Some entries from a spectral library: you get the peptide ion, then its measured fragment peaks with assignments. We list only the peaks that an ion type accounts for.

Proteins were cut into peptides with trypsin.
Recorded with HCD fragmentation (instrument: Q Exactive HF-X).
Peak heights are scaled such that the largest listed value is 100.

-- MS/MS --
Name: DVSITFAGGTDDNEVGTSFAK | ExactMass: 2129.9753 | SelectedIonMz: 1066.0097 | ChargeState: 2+
|| peak_mz || Rel. Int. || assignment ||
|| 1397.636 || 100 || y14 ||
|| 610.327 || 72 || y6 ||
|| 284.127 || 71 || b3-18 ||
|| 1468.673 || 58 || y15 ||
|| 302.138 || 50 || b3 ||
|| 397.213 || 41 || b4-18 ||
|| 215.106 || 37 || b2 ||
|| 1340.614 || 33 || y13 ||
|| 516.272 || 29 || b5 ||
|| 452.257 || 29 || y4 ||
|| 187.110 || 28 || a2 ||
|| 1615.744 || 28 || y16 ||
|| 284.164 || 27 || internal-SIT-18 ||
|| 709.397 || 26 || y7 ||
|| 498.262 || 26 || b5-18 ||
|| 1716.796 || 23 || y17 ||
|| 302.175 || 22 || internal-SIT ||
|| 1182.545 || 18 || y11 ||
|| 1283.594 || 18 || y12 ||
|| 952.486 || 18 || y9 ||
|| 218.153 || 17 || y2 ||
|| 249.127 || 15 || internal-TF ||
|| 365.224 || 14 || y3 ||
|| 645.334 || 13 || b6-18 ||
|| 1379.624 || 13 || y14-18 ||
|| 201.126 || 12 || y2-17 ||
|| 415.223 || 12 || b4 ||
|| 553.305 || 12 || y5 ||
|| 221.131 || 11 || internal-TF-28 ||
|| 716.372 || 10 || b7-18 ||
|| 147.115 || 10 || y1 ||
|| 734.380 || 9 || b7 ||
|| 1450.651 || 8 || y15-18 ||
|| 838.445 || 8 || y8 ||
|| 215.141 || 7 || internal-IT ||
|| 120.083 || 7 || immonium F ||
|| 663.344 || 6 || b6 ||
|| 320.165 || 6 || internal-TFA ||
|| 387.229 || 5 || a4 ||
|| 129.104 || 5 || y1-18 ||
|| 773.395 || 5 || b8-18 ||
Chance of being right: 99%

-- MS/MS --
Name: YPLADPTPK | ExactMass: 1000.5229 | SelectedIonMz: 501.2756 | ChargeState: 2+
|| peak_mz || Rel. Int. || assignment ||
|| 129.104 || 100 || y1-18 ||
|| 136.078 || 36 || immonium Y ||
|| 442.272 || 32 || y4 ||
|| 244.169 || 31 || y2 ||
|| 419.743 || 28 || y8^2 ||
|| 397.214 || 25 || internal-PLAD ||
|| 741.424 || 21 || y7 ||
|| 147.115 || 20 || y1 ||
|| 424.261 || 20 || y4-18 ||
|| 628.338 || 17 || y6 ||
|| 130.088 || 14 || y1-17 ||
|| 233.132 || 13 || a2 ||
|| 560.278 || 11 || b5 ||
|| 261.127 || 11 || b2 ||
|| 838.478 || 10 || y8 ||
|| 226.157 || 5 || y2-18 ||
|| 492.759 || 4 || prec-17^2 ||
|| 557.299 || 4 || y5 ||
|| 282.184 || 4 || internal-PLA ||
Chance of being right: 99%